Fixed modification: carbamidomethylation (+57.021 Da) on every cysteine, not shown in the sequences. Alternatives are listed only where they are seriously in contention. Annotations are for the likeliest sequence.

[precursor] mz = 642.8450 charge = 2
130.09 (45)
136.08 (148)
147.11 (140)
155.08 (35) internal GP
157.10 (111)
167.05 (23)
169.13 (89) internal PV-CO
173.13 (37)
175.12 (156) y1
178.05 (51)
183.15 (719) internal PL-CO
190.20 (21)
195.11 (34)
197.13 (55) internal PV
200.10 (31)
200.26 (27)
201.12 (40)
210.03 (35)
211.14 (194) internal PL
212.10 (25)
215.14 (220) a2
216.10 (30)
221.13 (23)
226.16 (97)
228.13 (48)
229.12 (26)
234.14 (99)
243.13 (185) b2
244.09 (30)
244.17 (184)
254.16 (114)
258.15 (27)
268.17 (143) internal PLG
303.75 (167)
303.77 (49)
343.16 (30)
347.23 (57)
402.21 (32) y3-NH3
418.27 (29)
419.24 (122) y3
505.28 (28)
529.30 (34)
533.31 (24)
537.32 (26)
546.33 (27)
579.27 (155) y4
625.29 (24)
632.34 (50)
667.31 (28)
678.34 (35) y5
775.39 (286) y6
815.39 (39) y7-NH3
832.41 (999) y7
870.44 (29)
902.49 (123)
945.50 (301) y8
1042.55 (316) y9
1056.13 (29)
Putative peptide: LEPLGPVCPFR (99%)
PTMs: only the fixed ones
Precursor error: +4.5 ppm
Backbone bonds with an ion: 8 of 10
Protein's organism: Equus caballus
Stretches of unproven order: L1-E2, P9-F10

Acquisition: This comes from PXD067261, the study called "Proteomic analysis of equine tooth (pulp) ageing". The sample was obtained from Equus caballus. Recorded for this sample: material: dental pulp of cheek tooth; extract: guanidine hydrochloride extract. The protein sample was treated with trypsin for digestion. For these measurements the instrument was Q Exactive HF.